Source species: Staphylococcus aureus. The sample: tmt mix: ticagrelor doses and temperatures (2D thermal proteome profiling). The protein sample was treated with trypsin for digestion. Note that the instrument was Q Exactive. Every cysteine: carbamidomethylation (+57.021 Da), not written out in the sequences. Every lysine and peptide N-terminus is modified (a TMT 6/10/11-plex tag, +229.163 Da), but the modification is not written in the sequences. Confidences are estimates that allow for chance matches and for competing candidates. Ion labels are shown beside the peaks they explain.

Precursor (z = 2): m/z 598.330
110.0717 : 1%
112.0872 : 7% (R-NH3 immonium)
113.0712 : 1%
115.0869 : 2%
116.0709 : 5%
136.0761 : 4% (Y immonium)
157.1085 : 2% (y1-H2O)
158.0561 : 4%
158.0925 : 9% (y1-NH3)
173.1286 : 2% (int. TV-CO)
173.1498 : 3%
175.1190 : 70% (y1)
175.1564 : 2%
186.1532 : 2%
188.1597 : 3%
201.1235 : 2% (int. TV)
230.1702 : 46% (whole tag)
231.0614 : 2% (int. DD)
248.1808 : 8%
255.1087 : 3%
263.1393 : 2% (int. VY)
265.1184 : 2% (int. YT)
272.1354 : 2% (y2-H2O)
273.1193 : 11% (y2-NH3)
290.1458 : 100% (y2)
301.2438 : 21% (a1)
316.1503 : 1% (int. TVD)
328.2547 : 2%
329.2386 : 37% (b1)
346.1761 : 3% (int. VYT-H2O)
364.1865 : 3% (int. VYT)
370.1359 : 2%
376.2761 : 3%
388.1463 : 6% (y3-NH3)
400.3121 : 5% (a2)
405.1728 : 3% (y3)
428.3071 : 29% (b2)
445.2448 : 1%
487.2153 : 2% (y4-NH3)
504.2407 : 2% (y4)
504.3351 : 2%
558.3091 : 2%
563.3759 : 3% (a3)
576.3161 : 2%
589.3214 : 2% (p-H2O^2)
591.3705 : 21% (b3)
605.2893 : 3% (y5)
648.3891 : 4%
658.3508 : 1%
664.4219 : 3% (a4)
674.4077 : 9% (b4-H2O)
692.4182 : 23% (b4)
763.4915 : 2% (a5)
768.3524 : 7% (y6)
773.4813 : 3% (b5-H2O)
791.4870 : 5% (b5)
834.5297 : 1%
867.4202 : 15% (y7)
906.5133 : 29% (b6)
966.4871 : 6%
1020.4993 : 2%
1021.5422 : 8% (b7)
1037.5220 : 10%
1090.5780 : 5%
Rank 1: VVYTVDDR
Reliability: very strong
Runners-up: none close
Modified residues: only the fixed ones; Calculated mass: 1194.6447 Da; Measured neutral mass: 1194.645 Da; Order not shown by the fragments: none